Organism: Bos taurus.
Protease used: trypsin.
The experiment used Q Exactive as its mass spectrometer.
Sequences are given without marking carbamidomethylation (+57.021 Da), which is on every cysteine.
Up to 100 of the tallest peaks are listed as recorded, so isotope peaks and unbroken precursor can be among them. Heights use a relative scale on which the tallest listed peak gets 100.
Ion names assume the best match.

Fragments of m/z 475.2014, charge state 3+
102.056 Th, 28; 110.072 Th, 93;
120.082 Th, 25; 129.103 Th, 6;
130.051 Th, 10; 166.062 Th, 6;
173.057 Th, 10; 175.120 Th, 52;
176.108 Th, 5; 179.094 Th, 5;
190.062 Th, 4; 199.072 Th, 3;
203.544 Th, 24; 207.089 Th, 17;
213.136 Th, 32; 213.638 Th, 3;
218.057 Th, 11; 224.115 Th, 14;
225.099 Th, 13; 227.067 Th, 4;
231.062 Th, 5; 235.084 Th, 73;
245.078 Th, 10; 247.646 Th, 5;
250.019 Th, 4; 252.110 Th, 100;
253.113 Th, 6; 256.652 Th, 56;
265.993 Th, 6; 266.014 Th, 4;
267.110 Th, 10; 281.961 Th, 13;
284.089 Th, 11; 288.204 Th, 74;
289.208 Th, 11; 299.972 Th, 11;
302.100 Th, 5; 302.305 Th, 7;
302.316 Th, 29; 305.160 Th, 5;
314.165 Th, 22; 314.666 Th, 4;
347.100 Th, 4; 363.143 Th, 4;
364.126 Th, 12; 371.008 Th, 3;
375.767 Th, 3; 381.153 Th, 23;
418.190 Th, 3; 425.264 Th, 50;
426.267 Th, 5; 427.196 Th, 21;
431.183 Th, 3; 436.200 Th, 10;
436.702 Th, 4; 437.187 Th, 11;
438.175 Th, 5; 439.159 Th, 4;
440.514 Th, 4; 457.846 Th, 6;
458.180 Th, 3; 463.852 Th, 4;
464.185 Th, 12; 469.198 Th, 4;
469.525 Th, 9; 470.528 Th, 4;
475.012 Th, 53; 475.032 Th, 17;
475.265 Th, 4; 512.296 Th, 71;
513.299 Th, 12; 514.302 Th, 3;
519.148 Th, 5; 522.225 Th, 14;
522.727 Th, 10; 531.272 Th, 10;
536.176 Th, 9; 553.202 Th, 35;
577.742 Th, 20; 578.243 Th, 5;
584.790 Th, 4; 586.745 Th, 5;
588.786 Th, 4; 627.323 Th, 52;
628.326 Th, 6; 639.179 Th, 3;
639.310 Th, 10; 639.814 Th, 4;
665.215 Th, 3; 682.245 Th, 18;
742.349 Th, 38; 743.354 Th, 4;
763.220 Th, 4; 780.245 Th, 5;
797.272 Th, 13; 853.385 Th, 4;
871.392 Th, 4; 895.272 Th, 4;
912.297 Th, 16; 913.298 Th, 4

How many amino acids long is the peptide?
The peptide is 12 residues long.

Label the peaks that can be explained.
| m/z | ion |
|---|---|
| 175.120 | y1 |
| 288.204 | y2 |
| 425.264 | y3 |
| 213.136 | y3(2+) |
| 512.296 | y4 |
| 256.652 | y4(2+) |
| 627.323 | y5 |
| 314.165 | y5(2+) |
| 742.349 | y6 |
| 871.392 | y7 |
| 436.200 | y7(2+) |
| 522.225 | y9(2+) |
| 586.745 | y10(2+) |
| 437.187 | y11(3+) |
| 252.110 | b2 |
| 381.153 | b3 |
| 438.175 | b4 |
| 553.202 | b5 |
| 682.245 | b6 |
| 797.272 | b7 |
| 912.297 | b8 |
| 247.646 | y4-H2O(2+) |
| 305.160 | y5-H2O(2+) |
| 853.385 | y7-H2O |
| 427.196 | y7-H2O(2+) |
| 577.742 | y10-H2O(2+) |
| 235.084 | b2-NH3 |
| 363.143 | b3-H2O |
| 364.126 | b3-NH3 |
| 536.176 | b5-NH3 |
| 665.215 | b6-NH3 |
| 780.245 | b7-NH3 |
| 895.272 | b8-NH3 |
| 224.115 | a2 |
| 469.198 | prec-H2O(3+) |
| 469.525 | prec-NH3(3+) |
| 173.057 | int GD |
| 207.089 | int SH-H2O |
| 225.099 | int SH |
| 227.067 | int DE-H2O |
| 231.062 | int DD |
| 245.078 | int DE |
| 267.110 | int HE |
| 284.089 | int EGD-H2O |
| 302.100 | int EGD |
| 439.159 | int HEGD |
| 102.056 | imm. E |
| 110.072 | imm. H |
| 213.638 | y3(2+) 13C |
| 253.113 | b2 13C |
| 289.208 | y2 13C |
| 314.666 | y5(2+) 13C |
| 426.267 | y3 13C |
| 436.702 | y7(2+) 13C |
| 513.299 | y4 13C |
| 514.302 | y4 13C2 |
| 522.727 | y9(2+) 13C |
| 578.243 | y10-H2O(2+) 13C |
| 628.326 | y5 13C |
| 743.354 | y6 13C |
| 913.298 | b8 13C |

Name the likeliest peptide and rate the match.
1. NHEGDEDDSHIR | 99%